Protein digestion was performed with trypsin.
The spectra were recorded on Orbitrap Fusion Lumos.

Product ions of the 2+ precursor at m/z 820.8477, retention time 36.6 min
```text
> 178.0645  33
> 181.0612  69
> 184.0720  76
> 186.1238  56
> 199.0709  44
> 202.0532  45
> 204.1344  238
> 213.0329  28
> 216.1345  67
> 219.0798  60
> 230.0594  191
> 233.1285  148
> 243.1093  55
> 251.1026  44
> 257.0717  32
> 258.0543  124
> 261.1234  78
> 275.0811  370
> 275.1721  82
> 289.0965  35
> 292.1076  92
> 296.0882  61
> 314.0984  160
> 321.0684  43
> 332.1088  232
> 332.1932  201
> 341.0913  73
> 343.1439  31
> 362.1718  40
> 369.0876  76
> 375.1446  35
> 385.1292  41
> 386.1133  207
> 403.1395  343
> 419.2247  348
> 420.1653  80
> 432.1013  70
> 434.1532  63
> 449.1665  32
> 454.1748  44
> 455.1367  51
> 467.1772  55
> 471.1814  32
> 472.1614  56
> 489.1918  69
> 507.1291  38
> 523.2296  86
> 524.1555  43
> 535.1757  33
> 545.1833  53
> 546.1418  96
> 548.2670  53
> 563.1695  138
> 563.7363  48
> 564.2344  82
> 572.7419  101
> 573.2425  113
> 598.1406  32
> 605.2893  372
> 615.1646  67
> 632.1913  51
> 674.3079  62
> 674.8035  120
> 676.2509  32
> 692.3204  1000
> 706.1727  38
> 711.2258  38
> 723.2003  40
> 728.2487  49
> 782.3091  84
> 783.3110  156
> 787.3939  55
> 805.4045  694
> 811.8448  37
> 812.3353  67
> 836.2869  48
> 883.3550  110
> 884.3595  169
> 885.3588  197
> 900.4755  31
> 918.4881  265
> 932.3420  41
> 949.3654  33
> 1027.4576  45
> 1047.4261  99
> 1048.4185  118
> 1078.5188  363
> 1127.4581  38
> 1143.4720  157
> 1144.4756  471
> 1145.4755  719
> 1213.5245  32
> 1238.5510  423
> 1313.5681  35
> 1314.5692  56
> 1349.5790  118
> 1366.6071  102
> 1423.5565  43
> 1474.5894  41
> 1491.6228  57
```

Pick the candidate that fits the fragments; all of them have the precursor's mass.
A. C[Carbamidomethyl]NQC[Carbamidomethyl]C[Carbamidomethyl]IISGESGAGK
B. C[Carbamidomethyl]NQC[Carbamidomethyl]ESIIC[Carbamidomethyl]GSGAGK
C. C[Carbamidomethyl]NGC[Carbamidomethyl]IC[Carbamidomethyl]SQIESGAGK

A - C[Carbamidomethyl]NQC[Carbamidomethyl]C[Carbamidomethyl]IISGESGAGK.

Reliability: very strong
Fragment ions: 186.1238 y_2-H2O+, 204.1344 y_2+, 243.1093 int(NQ), 257.0717 b_2-H2O+, 258.0543 b_2-NH3+, 275.0811 b_2+, 275.1721 y_3+, 289.0965 int(QC[Carbamidomethyl]), 321.0684 int(C[Carbamidomethyl]C[Carbamidomethyl]), 332.1932 y_4+, 375.1446 a_3+, 385.1292 b_3-H2O+, 386.1133 b_3-NH3+, 403.1395 b_3+, 419.2247 y_5+, 434.1532 int(C[Carbamidomethyl]C[Carbamidomethyl]I), 535.1757 a_4+, 546.1418 b_4-NH3+, 548.2670 y_6+, 563.1695 b_4+, 605.2893 y_7+, 674.3079 y_8-H2O+, 674.8035 y_13-H2O++, 692.3204 y_8+, 706.1727 b_5-NH3+, 723.2003 b_5+, 787.3939 y_9-H2O+, 805.4045 y_9+, 811.8448 prec-H2O++, 812.3353 prec-NH3++, 836.2869 b_6+, 900.4755 y_10-H2O+, 918.4881 y_10+, 932.3420 b_7-NH3+, 949.3654 b_7+, 1078.5188 y_11+, 1238.5510 y_12+, 1349.5790 y_13-NH3+, 1366.6071 y_13+
Probable co-eluting peptide: ESDYPYTGSDSTC[Carbamidomethyl]R [z=2] - 332.1088 b_3+, 523.2296 y_4+, 782.3091 y_7+, 883.3550 y_8+, 1143.4720 y_10+